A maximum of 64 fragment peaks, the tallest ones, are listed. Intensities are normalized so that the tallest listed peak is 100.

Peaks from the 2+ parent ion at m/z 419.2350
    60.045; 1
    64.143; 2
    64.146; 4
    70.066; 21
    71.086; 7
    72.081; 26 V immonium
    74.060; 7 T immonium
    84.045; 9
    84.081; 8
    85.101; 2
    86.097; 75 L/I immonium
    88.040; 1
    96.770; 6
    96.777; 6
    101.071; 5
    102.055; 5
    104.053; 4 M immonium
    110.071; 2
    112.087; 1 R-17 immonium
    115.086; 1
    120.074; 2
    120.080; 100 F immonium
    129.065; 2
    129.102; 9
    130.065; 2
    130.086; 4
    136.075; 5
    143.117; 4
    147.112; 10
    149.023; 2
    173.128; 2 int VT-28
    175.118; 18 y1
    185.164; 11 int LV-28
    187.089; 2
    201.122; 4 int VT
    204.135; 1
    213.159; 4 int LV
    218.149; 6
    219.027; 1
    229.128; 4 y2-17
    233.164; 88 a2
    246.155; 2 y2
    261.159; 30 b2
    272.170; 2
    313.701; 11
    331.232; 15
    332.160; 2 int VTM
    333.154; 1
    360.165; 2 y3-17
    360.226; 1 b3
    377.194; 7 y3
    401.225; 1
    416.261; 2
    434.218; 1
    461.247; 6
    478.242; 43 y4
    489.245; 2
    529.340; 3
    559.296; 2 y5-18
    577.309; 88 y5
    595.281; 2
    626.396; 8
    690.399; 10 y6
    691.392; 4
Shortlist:
- FLVTMAR, very strong
Modified residues: none | Molecular formula: C38H64N10O9S | Monoisotopic mass: 836.4578 Da | Error: -2.9 ppm | Intensity explained: 74% | Bond coverage: 6 of 6 | Residues the ladder does not order: none

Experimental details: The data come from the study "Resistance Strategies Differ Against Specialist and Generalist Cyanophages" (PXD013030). Sample details: organism: Synechococcus; treatment: cyanophage infection. The digesting enzyme was trypsin. Mass spectrometer Q Exactive, fragmentation HCD.